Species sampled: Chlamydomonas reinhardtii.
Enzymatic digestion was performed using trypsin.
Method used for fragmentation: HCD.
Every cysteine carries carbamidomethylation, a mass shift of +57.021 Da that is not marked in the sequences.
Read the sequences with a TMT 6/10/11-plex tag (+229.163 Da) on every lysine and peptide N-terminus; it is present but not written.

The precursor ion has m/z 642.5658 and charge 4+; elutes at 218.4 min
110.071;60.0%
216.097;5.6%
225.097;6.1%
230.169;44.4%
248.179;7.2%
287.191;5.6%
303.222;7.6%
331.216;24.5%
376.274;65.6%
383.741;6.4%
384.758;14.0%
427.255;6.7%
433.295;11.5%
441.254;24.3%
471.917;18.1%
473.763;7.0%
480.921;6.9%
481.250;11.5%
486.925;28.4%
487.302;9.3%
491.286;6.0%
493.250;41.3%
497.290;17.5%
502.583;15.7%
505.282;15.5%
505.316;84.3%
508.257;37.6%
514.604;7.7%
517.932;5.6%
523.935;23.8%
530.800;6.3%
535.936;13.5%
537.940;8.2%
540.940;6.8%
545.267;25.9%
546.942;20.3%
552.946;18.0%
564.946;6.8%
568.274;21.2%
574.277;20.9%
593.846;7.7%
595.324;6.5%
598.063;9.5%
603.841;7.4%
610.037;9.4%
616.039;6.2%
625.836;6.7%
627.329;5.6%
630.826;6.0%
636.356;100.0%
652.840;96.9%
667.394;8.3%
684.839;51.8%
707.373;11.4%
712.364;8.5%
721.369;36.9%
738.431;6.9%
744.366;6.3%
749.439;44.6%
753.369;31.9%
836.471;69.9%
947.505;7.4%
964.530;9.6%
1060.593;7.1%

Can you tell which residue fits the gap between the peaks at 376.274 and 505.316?
The gap amounts to 129.042; the matching residue is glutamate (E) at residue mass 129.043.

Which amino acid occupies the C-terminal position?
K = lysine.

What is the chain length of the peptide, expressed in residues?
Its length is 17 residues.

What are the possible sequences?
#1 TPS[+79.9663]LRDQPM[+15.9949]DHQSLMEK 0.95
#2 T[+79.9663]PSLRDQPM[+15.9949]DHQSLMEK 0.05

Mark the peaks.
Imm-H = 110.071 | internal QS = 216.097 | cleaved tag = 230.169 | a1 = 303.222 | b1 = 331.216 | y1 = 376.274 | b5-H3PO4++ = 383.741 | b6-H3PO4++ = 441.254 | y6-H2O++ = 473.763 | y2-H2O = 487.302 | b3-H3PO4 = 497.290 | b7-H3PO4++ = 505.282 | y2 = 505.316 | b7-H2O++ = 545.267 | b9-H3PO4++ = 627.329 | y3 = 636.356 | b10-H3PO4++ = 684.839 | y4 = 749.439 | b11-H3PO4++ = 753.369 | y5 = 836.471 | y6-NH3 = 947.505 | y6 = 964.530

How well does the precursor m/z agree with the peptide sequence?
The calculated m/z comes out at 642.5654, for an error of +0.6 ppm.